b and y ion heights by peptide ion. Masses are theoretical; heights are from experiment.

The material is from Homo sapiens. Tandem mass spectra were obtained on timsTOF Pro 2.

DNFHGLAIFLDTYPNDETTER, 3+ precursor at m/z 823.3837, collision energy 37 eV
378.177 28 b7(2+)
405.209 31 y3
481.215 110 y8(2+)
506.257 71 y4
508.253 78 b9(2+)
514.204 38 b4
562.746 185 y9(2+)
564.795 170 b10(2+)
571.226 29 b5
613.270 41 y10(2+)
622.309 51 b11(2+)
635.299 55 y5
670.784 50 y11(2+)
672.833 121 b12(2+)
684.310 72 b6
727.326 33 y12(2+)
750.326 99 y6
754.364 45 b13(2+)
755.347 112 b7
864.369 66 y7
868.431 264 b8
949.463 55 y16(2+)
961.422 999 y8
981.947 36 b17(2+)
1015.500 66 b9
1032.471 50 b18(2+)
1124.485 98 y9
1128.584 93 b10
1225.533 82 y10
1243.611 34 b11
1340.560 48 y11
1344.658 48 b12
1507.722 40 b13

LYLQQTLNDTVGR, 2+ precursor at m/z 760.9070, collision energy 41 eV
232.140 272 y2
277.155 999 b2
331.209 183 y3
390.239 343 b3
432.257 633 y4
518.297 553 b4
547.283 352 y5
646.356 268 b5
661.326 446 y6
774.410 834 y7
860.488 219 b7
875.458 562 y8
974.531 219 b8
1003.517 486 y9
1089.557 147 b9
1131.575 558 y10
1244.659 227 y11

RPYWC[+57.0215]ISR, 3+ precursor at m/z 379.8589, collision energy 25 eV
254.161 508 b2
262.151 596 y2
302.156 999 b4(2+)
375.235 483 y3
417.224 290 b3
535.266 370 y4
603.304 717 b4
721.345 362 y5
763.334 709 b5

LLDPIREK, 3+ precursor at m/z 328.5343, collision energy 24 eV
321.700 661 y5(2+)
379.214 558 y6(2+)
432.257 490 y3
545.341 999 y4
642.393 680 y5
757.420 299 y6
870.504 44 y7

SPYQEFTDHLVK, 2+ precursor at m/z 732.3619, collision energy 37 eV
246.181 268 y2
348.155 838 b3
359.265 247 y3
476.214 498 b4
496.324 546 y4
605.257 762 b5
611.351 223 y5
712.399 419 y6
752.325 491 b6
853.373 258 b7
859.467 913 y7
968.400 175 b8
988.510 999 y8
1105.458 316 b9
1116.568 336 y9
1218.543 316 b10
1279.632 261 y10
1317.611 340 b11

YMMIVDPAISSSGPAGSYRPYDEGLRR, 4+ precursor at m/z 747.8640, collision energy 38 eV
295.111 999 b2
315.688 800 y5(2+)
426.152 754 b3
501.326 516 y4
539.236 503 b4
581.310 814 y9(2+)
630.368 549 y5
662.841 556 y10(2+)
706.357 60 y11(2+)
818.913 655 y14(2+)
847.424 602 y15(2+)
921.421 364 b8
934.456 351 y17(2+)
977.972 787 y18(2+)
1005.511 205 y8
1034.505 609 b9
1034.514 370 y19(2+)
1070.032 457 y20(2+)
1118.559 529 y21(2+)
1176.072 569 y22(2+)
1225.607 476 y23(2+)

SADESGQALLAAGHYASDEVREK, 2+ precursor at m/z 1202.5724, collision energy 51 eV
531.325 999 y4
746.295 586 b8
862.427 465 y7
972.463 241 b10
1043.500 680 b11
1114.537 439 b12
1290.607 672 y11
1308.618 534 b14
1361.644 448 y12
1432.682 207 y13

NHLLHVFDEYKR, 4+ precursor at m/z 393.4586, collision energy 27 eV
233.642 111 y3(2+)
252.109 73 b2
298.164 179 y4(2+)
303.214 377 y2
308.172 125 b5(2+)
355.677 165 y5(2+)
357.706 100 b6(2+)
365.193 68 b3
429.211 177 y6(2+)
431.240 88 b7(2+)
466.277 489 y3
478.277 456 b4
478.745 125 y7(2+)
488.754 111 b8(2+)
547.275 199 y8(2+)
553.275 66 b9(2+)
595.320 643 y4
603.817 82 y9(2+)
615.336 248 b5
660.359 45 y10(2+)
710.347 999 y5
714.405 70 b6
857.415 980 y6
861.473 29 b7
956.484 310 y7
976.500 37 b8
1093.542 51 y8

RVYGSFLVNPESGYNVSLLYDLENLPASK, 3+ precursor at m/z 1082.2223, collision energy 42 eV
234.145 654 y2
402.235 999 y4
412.227 454 b7(2+)
629.362 590 y6
710.362 545 b6
758.404 854 y7
823.446 581 b7
842.410 781 b15(2+)
871.488 563 y8
891.944 436 b16(2+)
922.515 736 b8
986.515 400 y9
992.002 908 b18(2+)
1036.557 799 b9
1048.544 599 b19(2+)
1130.076 844 b20(2+)
1149.579 781 y10
1162.076 608 y21(2+)
1244.131 754 b22(2+)
1262.653 363 b11
1262.663 381 y11
1385.203 82 y25(2+)
1462.779 336 y13

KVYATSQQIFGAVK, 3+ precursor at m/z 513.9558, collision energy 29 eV
246.181 179 y2
261.158 237 y5(2+)
317.218 172 y3
374.240 331 y4
381.729 273 y7(2+)
389.708 251 b7(2+)
391.234 423 b3
453.738 212 b8(2+)
462.271 150 b4
510.280 155 b9(2+)
521.308 999 y5
563.319 120 b5
634.392 566 y6
650.351 197 b6
656.848 176 y12(2+)
762.451 306 y7
778.409 155 b7
890.509 103 y8
906.468 228 b8
977.541 49 y9
1019.552 87 b9
1078.589 132 y10

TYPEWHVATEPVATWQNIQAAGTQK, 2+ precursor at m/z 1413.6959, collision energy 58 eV
575.315 740 y6
703.373 839 y7
814.352 617 b6
816.457 752 y8
913.420 801 b7
930.500 777 y9
984.457 654 b8
1214.548 555 b10
1416.723 999 y13
1481.706 419 b13
1612.844 111 y15